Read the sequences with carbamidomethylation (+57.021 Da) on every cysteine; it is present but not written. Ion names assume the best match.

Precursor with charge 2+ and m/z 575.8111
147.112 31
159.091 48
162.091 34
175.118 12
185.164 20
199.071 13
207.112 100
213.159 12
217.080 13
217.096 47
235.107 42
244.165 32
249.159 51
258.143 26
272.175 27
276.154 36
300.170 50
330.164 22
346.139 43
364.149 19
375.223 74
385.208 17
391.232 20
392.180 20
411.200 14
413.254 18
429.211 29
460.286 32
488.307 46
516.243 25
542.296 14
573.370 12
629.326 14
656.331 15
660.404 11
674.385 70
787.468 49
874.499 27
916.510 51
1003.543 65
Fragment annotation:
147.112	y1
159.091	Imm-W
185.164	int IV-CO
199.071	int SE-H2O
207.112	a2
213.159	int IV
217.080	int SE
217.096	b2-H2O
235.107	b2
258.143	y2-H2O
272.175	int LW-CO
276.154	y2
300.170	int LW
330.164	int SEL
346.139	b3-H2O
364.149	b3
375.223	y3
411.200	int ELW-H2O
413.254	int LWI
429.211	int ELW
488.307	y4
516.243	int SELW
542.296	int ELWI
674.385	y5
787.468	y6
916.510	y7
1003.543	y8
What it could be:
#1 FSELWIVEK [almost certain, 99%]
Calculated mass: 1149.6070 Da
Precursor error: +0.6 ppm
Intensity explained: 77%
Source protein: Antiviral innate immune response receptor RIG-I (RIGI, O95786)
Protein's organism: Homo sapiens
Stretches of unproven order: none
Probable second peptide in the scan: LYDVVAVFPK/2 at m/z 575.83, with y2 244.165, y3 391.232, b3 392.180, y6 660.404, y8 874.499

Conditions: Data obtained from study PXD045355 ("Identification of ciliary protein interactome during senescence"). Organism of origin: Homo sapiens. The study asks how the ciliary protein FBF1 moves from the ciliary base to the nucleus during senescence in stressed renal epithelial cells. BirA-based proximity labelling with FBF1 as bait (compared with BirA alone) was done in unirradiated cells and 10 days after ionizing radiation. APEX2 proximity labelling with CENEXIN1 (ODF2) as bait (compared with APEX2 alone) identified further interactors. Conditions of this sample: strain: RPTEC/TERT1; material: renal proximal tubular epithelial cells; genotype: APEX2 only; extract: streptavidin enrichment of biotinylated proteins. Protease used: trypsin. What were the spectra measured on? Q Exactive.